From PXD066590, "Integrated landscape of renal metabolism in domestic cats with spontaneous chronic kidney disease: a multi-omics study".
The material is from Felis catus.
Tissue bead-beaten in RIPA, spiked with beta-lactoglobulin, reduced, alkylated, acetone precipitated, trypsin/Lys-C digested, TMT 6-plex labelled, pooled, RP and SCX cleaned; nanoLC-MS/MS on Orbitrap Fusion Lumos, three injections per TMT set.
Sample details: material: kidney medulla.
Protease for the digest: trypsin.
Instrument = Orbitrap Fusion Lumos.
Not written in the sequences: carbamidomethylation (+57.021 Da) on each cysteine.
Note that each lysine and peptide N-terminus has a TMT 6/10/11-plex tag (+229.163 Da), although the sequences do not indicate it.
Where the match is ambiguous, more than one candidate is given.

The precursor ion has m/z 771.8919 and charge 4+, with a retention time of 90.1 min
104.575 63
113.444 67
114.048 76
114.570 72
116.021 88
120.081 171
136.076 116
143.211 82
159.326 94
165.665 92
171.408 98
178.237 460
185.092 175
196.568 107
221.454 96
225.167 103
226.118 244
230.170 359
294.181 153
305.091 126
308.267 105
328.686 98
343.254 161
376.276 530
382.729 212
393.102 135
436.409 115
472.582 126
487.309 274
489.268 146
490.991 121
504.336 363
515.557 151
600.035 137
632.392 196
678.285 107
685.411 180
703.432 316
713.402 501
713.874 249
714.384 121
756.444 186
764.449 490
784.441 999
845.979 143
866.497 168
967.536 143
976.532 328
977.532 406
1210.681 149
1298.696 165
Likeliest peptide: LGSPEAPSSSSTGSPQSPSFTYAQQK
Confidence in the match: probable, 90%
Molecular formula: C128[13C]8H212N32[15N]2O47
Error: -2.2 ppm
Matched intensity: 47%
Bonds covered: 11 of 25
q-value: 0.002
Protein: Zyxin (ZYX, A0ABI7YCF8)
Protein's organism: Felis catus
Peak labels: [(120.081, "imm(F)"), (136.076, "imm(Y)"), (230.170, "intact tag"), (343.254, "b1+"), (376.276, "y1+"), (487.309, "b3+"), (504.336, "y2+"), (632.392, "y3+"), (685.411, "a5+"), (703.432, "y4+"), (713.402, "b5+"), (756.444, "a6+"), (784.441, "b6+"), (866.497, "y5+"), (967.536, "y6+"), (1298.696, "y9+")]